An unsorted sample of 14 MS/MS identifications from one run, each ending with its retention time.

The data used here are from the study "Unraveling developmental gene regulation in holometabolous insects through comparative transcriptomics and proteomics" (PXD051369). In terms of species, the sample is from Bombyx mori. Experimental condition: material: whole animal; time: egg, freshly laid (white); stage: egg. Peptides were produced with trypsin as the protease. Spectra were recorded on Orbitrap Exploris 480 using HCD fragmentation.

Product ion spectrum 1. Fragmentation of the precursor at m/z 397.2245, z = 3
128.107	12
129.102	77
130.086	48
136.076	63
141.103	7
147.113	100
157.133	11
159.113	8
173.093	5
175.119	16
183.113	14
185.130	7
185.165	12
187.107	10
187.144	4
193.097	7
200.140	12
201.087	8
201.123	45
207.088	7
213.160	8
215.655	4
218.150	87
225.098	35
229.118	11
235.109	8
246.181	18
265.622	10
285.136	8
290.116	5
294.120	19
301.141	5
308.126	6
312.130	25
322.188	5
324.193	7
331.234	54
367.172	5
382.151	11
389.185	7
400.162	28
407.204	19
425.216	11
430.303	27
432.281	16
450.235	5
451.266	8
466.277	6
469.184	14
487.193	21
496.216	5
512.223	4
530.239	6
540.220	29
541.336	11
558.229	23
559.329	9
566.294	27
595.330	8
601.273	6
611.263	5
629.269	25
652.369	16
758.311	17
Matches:
1. SHSILGYSVVK (99%)
Peak identities:
| m/z | ion |
|---|---|
| 129.102 | y1-H2O |
| 130.086 | y1-NH3 |
| 136.076 | Imm-Y |
| 147.113 | y1 |
| 207.088 | b2-H2O |
| 225.098 | b2 |
| 246.181 | y2 |
| 290.116 | internal GYS-H2O |
| 294.120 | b3-H2O |
| 308.126 | internal GYS |
| 312.130 | b3 |
| 407.204 | b4-H2O |
| 425.216 | b4 |
| 432.281 | y4 |
| 451.266 | internal HSIL |
| 595.330 | prec 2+ |
| 652.369 | y6 |
Probably co-isolated: DFHSAAEVLAK, 3+, precursor 396.54. Ions: y2 218.150, y3 331.234, b3 400.162, y4 430.303, b4 487.193, b5 558.229, b6 629.269, b7 758.311
Retention time: 63.1 min

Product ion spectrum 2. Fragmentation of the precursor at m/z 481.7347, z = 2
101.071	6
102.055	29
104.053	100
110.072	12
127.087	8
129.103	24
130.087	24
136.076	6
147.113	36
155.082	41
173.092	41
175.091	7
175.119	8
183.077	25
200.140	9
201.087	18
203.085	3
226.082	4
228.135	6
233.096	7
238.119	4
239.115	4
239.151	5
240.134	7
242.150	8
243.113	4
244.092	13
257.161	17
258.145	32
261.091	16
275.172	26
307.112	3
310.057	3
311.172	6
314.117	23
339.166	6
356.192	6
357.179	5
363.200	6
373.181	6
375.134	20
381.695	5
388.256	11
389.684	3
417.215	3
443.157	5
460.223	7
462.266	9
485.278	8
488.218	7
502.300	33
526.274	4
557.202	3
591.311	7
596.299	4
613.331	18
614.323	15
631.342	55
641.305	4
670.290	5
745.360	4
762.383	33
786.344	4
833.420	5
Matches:
1. EAMENIQK (99%)
Peak identities:
| m/z | ion |
|---|---|
| 101.071 | Imm-Q |
| 102.055 | a1 |
| 104.053 | Imm-M |
| 129.103 | y1-H2O |
| 130.087 | y1-NH3 |
| 147.113 | y1 |
| 173.092 | a2 |
| 175.091 | internal AM-CO |
| 183.077 | b2-H2O |
| 200.140 | internal NI-CO |
| 201.087 | b2 |
| 203.085 | internal AM |
| 226.082 | internal EN-H2O |
| 228.135 | internal NI |
| 233.096 | internal ME-CO |
| 242.150 | internal IQ |
| 244.092 | internal EN |
| 257.161 | y2-H2O |
| 258.145 | y2-NH3 |
| 261.091 | internal ME |
| 275.172 | y2 |
| 314.117 | b3-H2O |
| 339.166 | internal ENI-H2O |
| 356.192 | internal NIQ |
| 357.179 | internal ENI |
| 373.181 | y6-NH3 2+ |
| 375.134 | internal MEN |
| 381.695 | y6 2+ |
| 388.256 | y3 |
| 417.215 | y7 2+ |
| 443.157 | b4-H2O |
| 488.218 | internal MENI |
| 502.300 | y4 |
| 557.202 | b5-H2O |
| 613.331 | y5-H2O |
| 631.342 | y5 |
| 670.290 | b6-H2O |
| 745.360 | y6-NH3 |
| 762.383 | y6 |
| 833.420 | y7 |
Retention time: 31.6 min

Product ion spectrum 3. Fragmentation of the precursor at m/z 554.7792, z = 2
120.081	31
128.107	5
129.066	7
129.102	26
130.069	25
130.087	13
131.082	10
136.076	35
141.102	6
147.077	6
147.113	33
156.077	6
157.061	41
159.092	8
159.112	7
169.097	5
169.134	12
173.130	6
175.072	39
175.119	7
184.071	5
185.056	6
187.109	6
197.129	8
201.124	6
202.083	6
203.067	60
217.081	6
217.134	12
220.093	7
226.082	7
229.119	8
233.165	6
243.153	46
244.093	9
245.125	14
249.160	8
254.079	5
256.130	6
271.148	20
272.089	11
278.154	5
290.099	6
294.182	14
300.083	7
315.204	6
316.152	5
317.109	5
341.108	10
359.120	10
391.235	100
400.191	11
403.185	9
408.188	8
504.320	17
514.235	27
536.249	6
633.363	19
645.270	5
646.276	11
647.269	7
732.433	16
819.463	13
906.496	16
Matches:
1. SDSSVEIPFK (99%)
Peak identities:
| m/z | ion |
|---|---|
| 120.081 | Imm-F |
| 129.102 | y1-H2O |
| 130.087 | y1-NH3 |
| 147.113 | y1 |
| 159.112 | internal SV-CO |
| 169.097 | internal SV-H2O |
| 175.072 | a2 |
| 185.056 | b2-H2O |
| 187.109 | internal SV |
| 201.124 | internal VE-CO |
| 203.067 | b2 |
| 229.119 | internal VE |
| 272.089 | b3-H2O |
| 290.099 | b3 |
| 294.182 | y2 |
| 316.152 | internal SVE |
| 359.120 | b4-H2O |
| 391.235 | y3 |
| 403.185 | internal SSVE |
| 504.320 | y4 |
| 633.363 | y5 |
| 732.433 | y6 |
| 819.463 | y7 |
| 906.496 | y8 |
Retention time: 75.0 min

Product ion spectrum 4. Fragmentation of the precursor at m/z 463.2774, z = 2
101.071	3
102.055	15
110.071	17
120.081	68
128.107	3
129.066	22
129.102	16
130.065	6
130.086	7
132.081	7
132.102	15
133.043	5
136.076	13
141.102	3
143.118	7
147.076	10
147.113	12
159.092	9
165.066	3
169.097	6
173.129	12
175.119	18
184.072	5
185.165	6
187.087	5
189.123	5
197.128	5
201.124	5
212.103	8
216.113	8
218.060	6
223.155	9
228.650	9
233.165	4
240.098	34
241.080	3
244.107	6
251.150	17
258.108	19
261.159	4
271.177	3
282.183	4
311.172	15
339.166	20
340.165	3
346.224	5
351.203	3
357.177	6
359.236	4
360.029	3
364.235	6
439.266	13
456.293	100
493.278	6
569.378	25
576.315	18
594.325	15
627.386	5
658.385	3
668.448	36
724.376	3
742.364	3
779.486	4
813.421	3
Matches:
1. EQVIPALR (99%)
Peak identities:
| m/z | ion |
|---|---|
| 101.071 | Imm-Q |
| 102.055 | a1 |
| 141.102 | internal PA-CO |
| 169.097 | internal PA |
| 175.119 | y1 |
| 228.650 | y4 2+ |
| 240.098 | b2-H2O |
| 241.080 | b2-NH3 |
| 258.108 | b2 |
| 271.177 | y2-NH3 |
| 282.183 | internal IPA |
| 339.166 | b3-H2O |
| 357.177 | b3 |
| 439.266 | y4-NH3 |
| 456.293 | y4 |
| 569.378 | y5 |
| 668.448 | y6 |
Retention time: 67.9 min

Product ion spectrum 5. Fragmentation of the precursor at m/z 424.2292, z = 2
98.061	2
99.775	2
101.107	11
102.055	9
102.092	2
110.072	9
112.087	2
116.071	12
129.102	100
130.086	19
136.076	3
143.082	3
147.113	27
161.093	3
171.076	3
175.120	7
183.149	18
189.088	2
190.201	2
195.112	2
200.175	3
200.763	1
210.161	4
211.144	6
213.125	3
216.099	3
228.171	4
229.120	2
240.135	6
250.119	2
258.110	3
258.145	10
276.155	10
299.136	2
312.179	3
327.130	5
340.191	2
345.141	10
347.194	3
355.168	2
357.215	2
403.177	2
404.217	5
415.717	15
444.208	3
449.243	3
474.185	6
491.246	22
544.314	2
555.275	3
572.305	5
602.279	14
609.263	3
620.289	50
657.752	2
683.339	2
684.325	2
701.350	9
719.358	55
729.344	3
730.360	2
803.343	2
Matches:
1. KVESGAEK (99%)
Peak identities:
| m/z | ion |
|---|---|
| 101.107 | a1 |
| 102.055 | Imm-E |
| 129.102 | y1-H2O |
| 130.086 | y1-NH3 |
| 147.113 | y1 |
| 200.175 | a2 |
| 210.161 | b2-H2O |
| 211.144 | b2-NH3 |
| 216.099 | internal SGA |
| 228.171 | b2 |
| 229.120 | internal VE |
| 258.110 | internal GAE |
| 258.145 | y2-H2O |
| 276.155 | y2 |
| 340.191 | b3-NH3 |
| 345.141 | internal ESGA |
| 347.194 | y3 |
| 357.215 | b3 |
| 404.217 | y4 |
| 415.717 | prec-NH3 2+ |
| 491.246 | y5 |
| 555.275 | b6-NH3 |
| 572.305 | b6 |
| 602.279 | y6-H2O |
| 620.289 | y6 |
| 683.339 | b7-H2O |
| 684.325 | b7-NH3 |
| 701.350 | b7 |
| 719.358 | y7 |
Retention time: 13.4 min

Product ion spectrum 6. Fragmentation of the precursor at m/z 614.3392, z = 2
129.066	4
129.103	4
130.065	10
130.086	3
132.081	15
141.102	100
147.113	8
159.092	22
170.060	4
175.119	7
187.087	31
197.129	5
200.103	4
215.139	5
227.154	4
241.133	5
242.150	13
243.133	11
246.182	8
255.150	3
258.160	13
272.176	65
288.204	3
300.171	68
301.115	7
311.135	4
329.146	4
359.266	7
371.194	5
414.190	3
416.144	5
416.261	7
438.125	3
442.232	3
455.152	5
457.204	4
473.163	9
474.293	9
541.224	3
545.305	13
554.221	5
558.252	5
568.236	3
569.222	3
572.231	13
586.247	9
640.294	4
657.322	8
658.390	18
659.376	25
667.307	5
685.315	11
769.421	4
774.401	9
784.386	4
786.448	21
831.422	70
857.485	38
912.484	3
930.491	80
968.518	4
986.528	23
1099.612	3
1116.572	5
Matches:
1. GALEAQLEQLR (99%)
Peak identities:
| m/z | ion |
|---|---|
| 129.066 | b2 |
| 175.119 | y1 |
| 242.150 | b3 |
| 288.204 | y2 |
| 371.194 | b4 |
| 416.261 | y3 |
| 442.232 | b5 |
| 545.305 | y4 |
| 658.390 | y5 |
| 769.421 | y6-NH3 |
| 786.448 | y6 |
| 857.485 | y7 |
| 968.518 | y8-H2O |
| 986.528 | y8 |
| 1099.612 | y9 |
Retention time: 79.3 min

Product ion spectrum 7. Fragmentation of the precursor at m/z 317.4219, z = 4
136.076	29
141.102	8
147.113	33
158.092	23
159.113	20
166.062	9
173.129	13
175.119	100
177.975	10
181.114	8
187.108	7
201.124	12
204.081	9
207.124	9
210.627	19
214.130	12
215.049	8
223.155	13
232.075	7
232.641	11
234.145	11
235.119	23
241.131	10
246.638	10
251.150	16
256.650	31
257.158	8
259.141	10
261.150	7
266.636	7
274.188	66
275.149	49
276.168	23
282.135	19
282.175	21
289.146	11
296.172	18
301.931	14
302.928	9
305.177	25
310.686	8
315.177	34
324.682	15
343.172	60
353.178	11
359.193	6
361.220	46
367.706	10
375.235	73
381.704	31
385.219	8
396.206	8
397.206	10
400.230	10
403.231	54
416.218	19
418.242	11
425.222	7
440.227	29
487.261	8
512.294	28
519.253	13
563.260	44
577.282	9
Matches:
1. VTRPHGNSGSVR (99%)
Peak identities:
| m/z | ion |
|---|---|
| 158.092 | y1-NH3 |
| 173.129 | a2 |
| 175.119 | y1 |
| 181.114 | y3 2+ |
| 201.124 | b2 |
| 257.158 | y2-NH3 |
| 274.188 | y2 |
| 296.172 | b5 2+ |
| 324.682 | b6 2+ |
| 361.220 | y3 |
| 381.704 | b7 2+ |
| 400.230 | y4-H2O |
| 416.218 | b8-H2O 2+ |
| 418.242 | y4 |
| 425.222 | b8 2+ |
| 487.261 | y5-H2O |
Probably co-isolated: RGEPHVTR, 3+, precursor 317.84. Ions: b2 214.130, y2 276.168, b3 343.172, y3 375.235, b4 440.227, y4 512.294, b5 577.282
Retention time: 15.9 min

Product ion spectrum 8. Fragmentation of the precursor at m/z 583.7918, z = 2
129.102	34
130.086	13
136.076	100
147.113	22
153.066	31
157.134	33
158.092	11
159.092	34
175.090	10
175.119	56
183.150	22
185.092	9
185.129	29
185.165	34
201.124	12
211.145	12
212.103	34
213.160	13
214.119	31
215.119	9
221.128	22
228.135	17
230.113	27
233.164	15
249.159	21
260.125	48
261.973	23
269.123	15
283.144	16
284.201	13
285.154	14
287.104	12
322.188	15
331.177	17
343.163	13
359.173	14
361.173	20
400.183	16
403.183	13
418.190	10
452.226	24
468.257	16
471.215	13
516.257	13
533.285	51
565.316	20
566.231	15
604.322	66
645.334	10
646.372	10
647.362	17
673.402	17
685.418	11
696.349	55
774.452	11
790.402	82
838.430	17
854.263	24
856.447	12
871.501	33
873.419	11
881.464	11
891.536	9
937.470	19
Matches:
1. GATFWAPNFR (99%)
Peak identities:
| m/z | ion |
|---|---|
| 158.092 | y1-NH3 |
| 159.092 | Imm-W |
| 175.119 | y1 |
| 212.103 | b3-H2O |
| 230.113 | b3 |
| 322.188 | y2 |
| 359.173 | b4-H2O |
| 516.257 | y4-NH3 |
| 533.285 | y4 |
| 604.322 | y5 |
| 790.402 | y6 |
| 937.470 | y7 |
Retention time: 91.6 min

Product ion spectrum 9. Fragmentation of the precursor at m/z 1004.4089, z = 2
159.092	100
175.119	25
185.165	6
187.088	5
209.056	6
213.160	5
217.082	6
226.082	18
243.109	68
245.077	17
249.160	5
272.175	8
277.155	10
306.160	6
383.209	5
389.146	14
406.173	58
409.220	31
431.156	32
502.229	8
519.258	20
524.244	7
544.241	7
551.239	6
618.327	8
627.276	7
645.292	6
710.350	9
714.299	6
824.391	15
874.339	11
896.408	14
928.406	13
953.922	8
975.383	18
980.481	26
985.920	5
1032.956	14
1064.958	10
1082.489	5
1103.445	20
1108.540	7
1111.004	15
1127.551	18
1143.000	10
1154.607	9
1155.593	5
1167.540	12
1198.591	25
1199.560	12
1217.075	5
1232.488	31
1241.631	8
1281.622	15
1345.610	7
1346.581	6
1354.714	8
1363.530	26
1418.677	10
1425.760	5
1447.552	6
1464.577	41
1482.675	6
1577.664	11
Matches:
1. DEWLTMEQTC(+57.02)YNMMR (99%)
Peak identities:
| m/z | ion |
|---|---|
| 159.092 | Imm-W |
| 175.119 | y1 |
| 217.082 | a2 |
| 245.077 | b2 |
| 306.160 | y2 |
| 431.156 | b3 |
| 544.241 | b4 |
| 551.239 | y4 |
| 627.276 | b5-H2O |
| 645.292 | b5 |
| 874.339 | y6 |
| 975.383 | y7 |
| 1103.445 | y8 |
| 1232.488 | y9 |
| 1363.530 | y10 |
| 1447.552 | y11-NH3 |
| 1464.577 | y11 |
| 1577.664 | y12 |
Probably co-isolated: IVSM(+15.99)HALSPIVYMNYVR, 2+, precursor 1005.02. Ions: b2 213.160, y9 1154.607, y10 1241.631, y11 1354.714, y12 1425.760
Retention time: 100.5 min

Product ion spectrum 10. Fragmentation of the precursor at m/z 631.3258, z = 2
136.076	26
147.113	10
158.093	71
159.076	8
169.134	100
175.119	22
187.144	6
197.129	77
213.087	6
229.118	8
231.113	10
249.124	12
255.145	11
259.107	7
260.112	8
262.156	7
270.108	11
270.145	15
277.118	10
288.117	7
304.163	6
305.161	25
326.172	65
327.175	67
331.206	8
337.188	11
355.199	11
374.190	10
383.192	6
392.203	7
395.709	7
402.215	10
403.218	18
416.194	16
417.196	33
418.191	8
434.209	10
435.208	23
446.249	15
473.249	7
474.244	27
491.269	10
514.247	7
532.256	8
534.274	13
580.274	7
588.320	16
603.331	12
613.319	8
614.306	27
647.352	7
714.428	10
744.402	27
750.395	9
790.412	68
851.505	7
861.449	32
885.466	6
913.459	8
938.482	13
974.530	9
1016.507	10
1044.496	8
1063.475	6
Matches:
1. EGTIAPIFEER (99%)
Peak identities:
| m/z | ion |
|---|---|
| 158.093 | y1-NH3 |
| 159.076 | a2 |
| 175.119 | y1 |
| 270.108 | b3-H2O |
| 288.117 | b3 |
| 304.163 | y2 |
| 383.192 | b4-H2O |
| 395.709 | y6 2+ |
| 580.274 | y4 |
| 790.412 | y6 |
| 861.449 | y7 |
| 974.530 | y8 |
Retention time: 83.0 min

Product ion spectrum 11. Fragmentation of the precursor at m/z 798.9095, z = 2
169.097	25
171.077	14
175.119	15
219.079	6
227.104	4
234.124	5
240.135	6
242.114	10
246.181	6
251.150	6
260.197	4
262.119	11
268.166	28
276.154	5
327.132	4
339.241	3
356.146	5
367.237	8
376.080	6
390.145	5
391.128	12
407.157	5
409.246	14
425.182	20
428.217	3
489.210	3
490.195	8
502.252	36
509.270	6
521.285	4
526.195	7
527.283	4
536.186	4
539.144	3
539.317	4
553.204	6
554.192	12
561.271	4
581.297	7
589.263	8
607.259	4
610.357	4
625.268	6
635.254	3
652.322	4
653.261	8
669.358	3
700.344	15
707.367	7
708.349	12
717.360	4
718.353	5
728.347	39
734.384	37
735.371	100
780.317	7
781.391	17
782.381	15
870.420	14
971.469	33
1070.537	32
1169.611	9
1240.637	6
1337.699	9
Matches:
1. TSAPAVVTAAPEPEEK (99%)
Peak identities:
| m/z | ion |
|---|---|
| 171.077 | b2-H2O |
| 240.135 | internal APA |
| 242.114 | b3-H2O |
| 268.166 | internal PAV |
| 276.154 | y2 |
| 356.146 | internal EPE |
| 367.237 | internal PAVV |
| 428.217 | b5 |
| 502.252 | y4 |
| 509.270 | b6-H2O |
| 527.283 | b6 |
| 539.317 | internal PAVVTA |
| 669.358 | y13 2+ |
| 728.347 | y6 |
| 870.420 | y8 |
| 971.469 | y9 |
| 1070.537 | y10 |
| 1169.611 | y11 |
| 1240.637 | y12 |
| 1337.699 | y13 |
Retention time: 58.2 min

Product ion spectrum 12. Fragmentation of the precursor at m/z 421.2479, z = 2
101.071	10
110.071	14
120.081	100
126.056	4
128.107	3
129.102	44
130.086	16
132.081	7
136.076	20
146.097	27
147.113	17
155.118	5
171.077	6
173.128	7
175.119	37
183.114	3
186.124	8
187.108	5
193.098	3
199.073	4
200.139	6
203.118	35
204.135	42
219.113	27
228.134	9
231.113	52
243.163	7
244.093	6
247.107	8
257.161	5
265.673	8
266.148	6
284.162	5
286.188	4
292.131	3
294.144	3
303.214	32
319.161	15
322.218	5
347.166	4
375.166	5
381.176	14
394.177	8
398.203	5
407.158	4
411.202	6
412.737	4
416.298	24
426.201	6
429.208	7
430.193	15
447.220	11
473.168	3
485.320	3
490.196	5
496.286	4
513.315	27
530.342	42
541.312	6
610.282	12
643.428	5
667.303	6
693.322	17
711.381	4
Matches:
1. (-17.03)-QSLNIKR (99%)
Peak identities:
| m/z | ion |
|---|---|
| 101.071 | Imm-Q |
| 171.077 | a2 |
| 175.119 | y1 |
| 199.073 | b2 |
| 257.161 | y4-NH3 2+ |
| 265.673 | y4 2+ |
| 284.162 | a3 |
| 286.188 | y2-NH3 |
| 294.144 | b3-H2O |
| 303.214 | y2 |
| 322.218 | y5 2+ |
| 398.203 | a4 |
| 412.737 | prec-NH3 2+ |
| 416.298 | y3 |
| 426.201 | b4 |
| 513.315 | y4-NH3 |
| 530.342 | y4 |
| 643.428 | y5 |
Retention time: 45.3 min

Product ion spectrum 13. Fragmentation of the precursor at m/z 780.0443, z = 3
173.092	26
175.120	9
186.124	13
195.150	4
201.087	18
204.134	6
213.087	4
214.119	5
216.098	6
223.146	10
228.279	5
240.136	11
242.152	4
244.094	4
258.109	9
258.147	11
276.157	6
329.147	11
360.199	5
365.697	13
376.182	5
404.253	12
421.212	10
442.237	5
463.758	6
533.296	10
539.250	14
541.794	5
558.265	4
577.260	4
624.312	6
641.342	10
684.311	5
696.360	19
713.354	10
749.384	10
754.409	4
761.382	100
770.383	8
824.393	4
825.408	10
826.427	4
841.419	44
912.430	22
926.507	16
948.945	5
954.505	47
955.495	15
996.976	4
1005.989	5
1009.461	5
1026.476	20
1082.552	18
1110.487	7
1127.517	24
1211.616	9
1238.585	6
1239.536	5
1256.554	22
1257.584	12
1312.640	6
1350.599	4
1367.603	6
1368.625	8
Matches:
1. AEQIRDQIQETNSEYEKEK (99%)
Peak identities:
| m/z | ion |
|---|---|
| 173.092 | a2 |
| 201.087 | b2 |
| 216.098 | internal TN |
| 242.152 | internal QI |
| 244.094 | internal DQ |
| 258.109 | internal EQ |
| 258.147 | y2-H2O |
| 276.157 | y2 |
| 329.147 | b3 |
| 404.253 | y3 |
| 421.212 | b7 2+ |
| 442.237 | b4 |
| 533.296 | y4 |
| 684.311 | y11-NH3 2+ |
| 696.360 | y5 |
| 713.354 | b6 |
| 824.393 | b7-NH3 |
| 825.408 | y6 |
| 841.419 | b7 |
| 912.430 | y7 |
| 926.507 | a8 |
| 948.945 | y15 2+ |
| 954.505 | b8 |
| 996.976 | y16-NH3 2+ |
| 1009.461 | y8-NH3 |
| 1026.476 | y8 |
| 1082.552 | b9 |
| 1110.487 | y9-NH3 |
| 1127.517 | y9 |
| 1211.616 | b10 |
| 1239.536 | y10-NH3 |
| 1256.554 | y10 |
| 1312.640 | b11 |
| 1367.603 | y11-NH3 |
Retention time: 45.1 min

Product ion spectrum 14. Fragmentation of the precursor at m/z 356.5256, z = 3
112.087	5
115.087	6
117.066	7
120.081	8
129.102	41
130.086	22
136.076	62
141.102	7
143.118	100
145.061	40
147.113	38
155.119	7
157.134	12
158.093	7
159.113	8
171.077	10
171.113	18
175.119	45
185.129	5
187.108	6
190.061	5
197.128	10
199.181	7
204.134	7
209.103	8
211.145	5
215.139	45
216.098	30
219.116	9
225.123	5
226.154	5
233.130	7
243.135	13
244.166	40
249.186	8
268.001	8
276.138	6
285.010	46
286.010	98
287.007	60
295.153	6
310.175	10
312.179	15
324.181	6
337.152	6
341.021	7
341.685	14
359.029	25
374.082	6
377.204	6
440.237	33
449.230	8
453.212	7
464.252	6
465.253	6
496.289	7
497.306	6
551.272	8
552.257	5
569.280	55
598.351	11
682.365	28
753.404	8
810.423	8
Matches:
1. AVSGALEQHR (99%)
Peak identities:
| m/z | ion |
|---|---|
| 112.087 | Imm-R-NH3 |
| 143.118 | a2 |
| 158.093 | y1-NH3 |
| 171.113 | b2 |
| 175.119 | y1 |
| 216.098 | internal SGA |
| 276.138 | y4-H2O 2+ |
| 295.153 | y2-NH3 |
| 312.179 | y2 |
| 341.685 | y5 2+ |
| 377.204 | y6 2+ |
| 440.237 | y3 |
| 449.230 | y8 2+ |
| 551.272 | y4-H2O |
| 552.257 | y4-NH3 |
| 569.280 | y4 |
| 682.365 | y5 |
| 753.404 | y6 |
| 810.423 | y7 |
Retention time: 27.3 min